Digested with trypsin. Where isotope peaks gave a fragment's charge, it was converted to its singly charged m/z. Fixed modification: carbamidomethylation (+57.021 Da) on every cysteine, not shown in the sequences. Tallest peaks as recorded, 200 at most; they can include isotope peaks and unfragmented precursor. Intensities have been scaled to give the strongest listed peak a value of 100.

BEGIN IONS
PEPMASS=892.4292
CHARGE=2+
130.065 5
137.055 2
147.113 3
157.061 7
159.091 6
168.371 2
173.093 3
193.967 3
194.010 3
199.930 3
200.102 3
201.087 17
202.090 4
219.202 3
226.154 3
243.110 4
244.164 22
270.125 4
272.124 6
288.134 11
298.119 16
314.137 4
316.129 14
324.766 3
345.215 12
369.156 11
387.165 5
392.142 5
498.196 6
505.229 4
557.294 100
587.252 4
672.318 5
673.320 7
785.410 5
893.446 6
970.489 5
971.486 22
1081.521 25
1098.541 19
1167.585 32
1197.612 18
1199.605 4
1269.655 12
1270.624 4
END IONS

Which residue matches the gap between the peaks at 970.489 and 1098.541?
Between the peaks lies a gap of 128.052, matching glutamine (Q), for which the residue mass is 128.059.

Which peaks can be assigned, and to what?
147.113 → y1 +K
244.164 → y2 +P
345.215 → y3 +T
557.294 → y5 +PD
672.318 → y6 +D
785.410 → y7 +L
970.489 → y9 +NA
1098.541 → y10 +Q
1197.612 → y11 +V
316.129 → b2 +EW
387.165 → b3 +A
587.252 → b5 +EA
226.154 → y2-H2O
1081.521 → y10-NH3
298.119 → b2-H2O
369.156 → b3-H2O
498.196 → b4-H2O
288.134 → a2
173.093 → int(AE-CO)
201.087 → int(AE)
243.110 → int(QN)
272.124 → int(AEA)
314.137 → int(PDT)
159.091 → imm W
202.090 → int(AE) iso1

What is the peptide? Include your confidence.
1) EWAEAVQNALDPDTPK 0.99

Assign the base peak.
The annotation at m/z 557.294 is y5, which stands for the last 5 residues (PDTPK), charge 1+.

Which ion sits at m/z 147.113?
That's y1 at m/z 147.113, in other words the last residue (K), charge 1+.